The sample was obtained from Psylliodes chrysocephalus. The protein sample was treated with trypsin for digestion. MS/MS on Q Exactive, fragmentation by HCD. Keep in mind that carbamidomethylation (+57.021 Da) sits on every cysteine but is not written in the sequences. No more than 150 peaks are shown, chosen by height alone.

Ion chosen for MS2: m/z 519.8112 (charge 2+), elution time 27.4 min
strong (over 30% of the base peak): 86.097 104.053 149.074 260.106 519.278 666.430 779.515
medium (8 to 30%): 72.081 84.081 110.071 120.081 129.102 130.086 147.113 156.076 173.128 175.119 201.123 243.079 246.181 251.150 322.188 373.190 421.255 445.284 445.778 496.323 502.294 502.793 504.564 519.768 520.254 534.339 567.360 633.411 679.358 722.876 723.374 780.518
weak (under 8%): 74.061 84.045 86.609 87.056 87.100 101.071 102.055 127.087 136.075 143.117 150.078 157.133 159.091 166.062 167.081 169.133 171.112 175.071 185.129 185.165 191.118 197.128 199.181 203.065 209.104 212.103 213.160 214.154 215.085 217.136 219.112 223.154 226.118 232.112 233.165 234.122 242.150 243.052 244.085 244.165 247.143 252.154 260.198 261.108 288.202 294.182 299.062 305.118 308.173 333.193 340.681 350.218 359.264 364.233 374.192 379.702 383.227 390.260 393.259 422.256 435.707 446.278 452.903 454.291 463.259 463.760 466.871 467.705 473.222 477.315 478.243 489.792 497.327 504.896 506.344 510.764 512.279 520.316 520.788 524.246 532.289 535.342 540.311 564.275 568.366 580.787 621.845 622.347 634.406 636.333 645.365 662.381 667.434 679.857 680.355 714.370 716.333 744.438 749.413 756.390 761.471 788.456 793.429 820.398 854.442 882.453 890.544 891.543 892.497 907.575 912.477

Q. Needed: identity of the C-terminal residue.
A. Lysine (K).

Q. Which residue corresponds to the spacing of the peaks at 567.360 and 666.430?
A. Subtraction gives 99.070, which matches the residue mass of valine (V) (99.068).

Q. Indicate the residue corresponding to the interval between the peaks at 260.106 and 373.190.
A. A difference of 113.084 is observed; it matches leucine or isoleucine (L/I), residue mass 113.084.

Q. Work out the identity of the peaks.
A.
  147.113 y(1) +K
  246.181 y(2) +V
  359.264 y(3) +L
  496.323 y(4) +H
  567.360 y(5) +A
  666.430 y(6) +V
  779.515 y(7) +L
  390.260 y(7)²⁺
  907.575 y(8) +Q
  454.291 y(8)²⁺
  260.106 b(2) +MQ
  373.190 b(3) +L
  340.681 b(6)²⁺ +VAH
  793.429 b(7) +L
  892.497 b(8) +V
  129.102 y(1)-H2O
  130.086 y(1)-NH3
  890.544 y(8)-NH3
  445.778 y(8)-NH3²⁺
  243.079 b(2)-NH3
  232.112 a(2)
  143.117 int VA-CO
  171.112 int VA
  185.165 int LV-CO
  209.104 int AH
  213.160 int LV
  214.154 int QL-CO
  223.154 int HL-CO
  242.150 int QL
  251.150 int HL
  308.173 int VAH
  322.188 int AHL
  350.218 int HLV
  421.255 int LVAH
  72.081 imm. V
  84.045 imm. Q-NH3
  84.081 imm. K-NH3
  86.097 imm. L/I
  101.071 imm. Q
  104.053 imm. M
  110.071 imm. H
  87.100 imm. L/I iso1
  244.085 b(2)-NH3 iso1
  252.154 int HL iso1
  261.108 b(2) iso1
  374.192 b(3) iso1
  422.256 int LVAH iso1
  446.278 y(8)-NH3²⁺ iso1
  497.327 y(4) iso1
  568.366 y(5) iso1
  667.434 y(6) iso1
  780.518 y(7) iso1
  891.543 y(8)-NH3 iso1

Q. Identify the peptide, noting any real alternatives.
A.
1. MQLVAHLVK (confidence 0.99)

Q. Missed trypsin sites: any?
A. None present.

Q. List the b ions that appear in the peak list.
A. b2, b3, b6, b7 and b8.

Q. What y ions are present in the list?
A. y1, y2, y3, y4, y5, y6, y7 and y8.

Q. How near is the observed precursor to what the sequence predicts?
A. Calc. m/z 519.8101, error +2.2 ppm.